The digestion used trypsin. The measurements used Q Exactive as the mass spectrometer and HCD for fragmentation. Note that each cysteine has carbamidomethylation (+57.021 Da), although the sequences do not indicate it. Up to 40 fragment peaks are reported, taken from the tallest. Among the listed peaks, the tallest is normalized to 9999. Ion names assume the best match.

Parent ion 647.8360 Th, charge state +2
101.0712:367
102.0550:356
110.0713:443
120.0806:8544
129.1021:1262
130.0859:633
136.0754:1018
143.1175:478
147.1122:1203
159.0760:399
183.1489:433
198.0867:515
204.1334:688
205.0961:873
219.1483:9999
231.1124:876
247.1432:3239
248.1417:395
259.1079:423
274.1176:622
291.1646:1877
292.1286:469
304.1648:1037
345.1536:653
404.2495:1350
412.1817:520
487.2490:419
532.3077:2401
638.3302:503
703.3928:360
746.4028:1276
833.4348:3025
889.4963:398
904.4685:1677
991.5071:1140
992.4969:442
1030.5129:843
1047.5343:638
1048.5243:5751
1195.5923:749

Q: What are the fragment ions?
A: 219.1483 -> a2, 120.0806 -> immonium F, 1048.5243 -> y12, 247.1432 -> b2, 833.4348 -> y9, 532.3077 -> y6, 291.1646 -> y3, 904.4685 -> y10, 404.2495 -> y4, 746.4028 -> y8, 129.1021 -> y1-H2O, 147.1122 -> y1, 991.5071 -> y11, 304.1648 -> b3, 205.0961 -> internal-FG, 1030.5129 -> y12-H2O, 1195.5923 -> y13, 204.1334 -> y2, 130.0859 -> y1-NH3, 274.1176 -> internal-FGS-H2O, 292.1286 -> internal-FGS, 487.2490 -> y11-H2O(2+), 159.0760 -> internal-SA

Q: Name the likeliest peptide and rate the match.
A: VFGSASVN(+0.98)GALSGK
How sure: 98%

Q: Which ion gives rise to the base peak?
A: The signal at m/z 219.1483 is annotated a2: the first 2 residues (VF), charge 1+, minus CO.

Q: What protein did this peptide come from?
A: Uncharacterized protein (DDB_G0290177, Q54GG6, Dictyostelium discoideum), residues 324 to 337.

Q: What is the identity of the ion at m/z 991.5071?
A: Ion y11 is the peak at m/z 991.5071: the last 11 residues (SASVNGALSGK), charge 1+.